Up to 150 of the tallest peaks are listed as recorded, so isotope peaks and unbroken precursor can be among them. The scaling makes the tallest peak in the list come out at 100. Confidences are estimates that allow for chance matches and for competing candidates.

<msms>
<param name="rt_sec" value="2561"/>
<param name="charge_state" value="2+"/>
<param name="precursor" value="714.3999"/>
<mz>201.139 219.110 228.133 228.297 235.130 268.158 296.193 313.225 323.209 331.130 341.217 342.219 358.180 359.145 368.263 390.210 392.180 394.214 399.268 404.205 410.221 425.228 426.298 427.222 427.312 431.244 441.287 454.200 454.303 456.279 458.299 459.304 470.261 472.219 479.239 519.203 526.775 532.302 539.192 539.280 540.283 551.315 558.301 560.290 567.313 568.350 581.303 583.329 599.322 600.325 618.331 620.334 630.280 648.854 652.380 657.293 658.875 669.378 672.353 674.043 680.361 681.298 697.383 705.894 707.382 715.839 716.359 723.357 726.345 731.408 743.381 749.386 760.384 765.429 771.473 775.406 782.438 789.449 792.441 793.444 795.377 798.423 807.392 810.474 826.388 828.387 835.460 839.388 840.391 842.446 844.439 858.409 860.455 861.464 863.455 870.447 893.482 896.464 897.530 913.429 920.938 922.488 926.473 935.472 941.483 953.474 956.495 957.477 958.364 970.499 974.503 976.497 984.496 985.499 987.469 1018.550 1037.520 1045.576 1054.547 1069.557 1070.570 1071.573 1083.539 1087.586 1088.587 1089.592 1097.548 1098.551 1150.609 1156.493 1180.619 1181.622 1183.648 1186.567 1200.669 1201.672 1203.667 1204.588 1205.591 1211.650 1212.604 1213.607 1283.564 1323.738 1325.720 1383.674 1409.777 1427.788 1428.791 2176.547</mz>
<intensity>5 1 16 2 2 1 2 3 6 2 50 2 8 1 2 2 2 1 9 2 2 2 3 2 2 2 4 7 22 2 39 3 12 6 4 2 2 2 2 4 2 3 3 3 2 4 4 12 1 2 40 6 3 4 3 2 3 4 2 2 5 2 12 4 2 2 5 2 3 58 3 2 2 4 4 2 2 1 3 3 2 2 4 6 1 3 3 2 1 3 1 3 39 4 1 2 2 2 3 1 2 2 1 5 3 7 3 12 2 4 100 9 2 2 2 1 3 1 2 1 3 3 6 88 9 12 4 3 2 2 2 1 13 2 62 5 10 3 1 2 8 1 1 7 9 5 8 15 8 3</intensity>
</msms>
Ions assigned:
228.133 → b2
313.225 → a3
323.209 → b3-H2O
341.217 → b3
342.219 → b3 13C
454.303 → b4
458.299 → y4
459.304 → y4 13C
470.261 → internal ILNE
479.239 → y8-NH3²⁺
551.315 → b5-NH3
568.350 → b5
600.325 → y5-H2O
618.331 → y5
648.854 → y11-NH3²⁺
680.361 → b6-NH3
697.383 → b6
705.894 → precursor-NH3²⁺
731.408 → y6
810.474 → b7
842.446 → y7-H2O
860.455 → y7
861.464 → y7 13C
953.474 → b8-NH3
956.495 → y8-H2O
957.477 → y8-NH3
970.499 → b8
974.503 → y8
1069.557 → y9-H2O
1070.570 → y9-NH3
1071.573 → y9-NH3 13C
1087.586 → y9
1088.587 → y9 13C
1089.592 → y9 13C2
1150.609 → b10-H2O
1183.648 → y10-NH3
1200.669 → y10
1201.672 → y10 13C
1427.788 → precursor
1428.791 → precursor 13C
Candidate: NIILNEIC(cam)PTIK - very high, 99%
Modifications: carbamidomethylation on C8
Calculated monoisotopic mass: 1426.7854 Da
Bond coverage: 7 of 11
Residues the ladder does not order: N1-I2, P9-K12

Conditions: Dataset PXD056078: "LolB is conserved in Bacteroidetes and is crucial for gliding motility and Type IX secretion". The sample analysed here came from Flavobacterium johnsoniae. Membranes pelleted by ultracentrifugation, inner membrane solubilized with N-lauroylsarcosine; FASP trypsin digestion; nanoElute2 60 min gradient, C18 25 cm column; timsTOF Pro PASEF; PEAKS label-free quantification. Peptides were produced with trypsin as the protease. What were the spectra measured on? timsTOF Pro.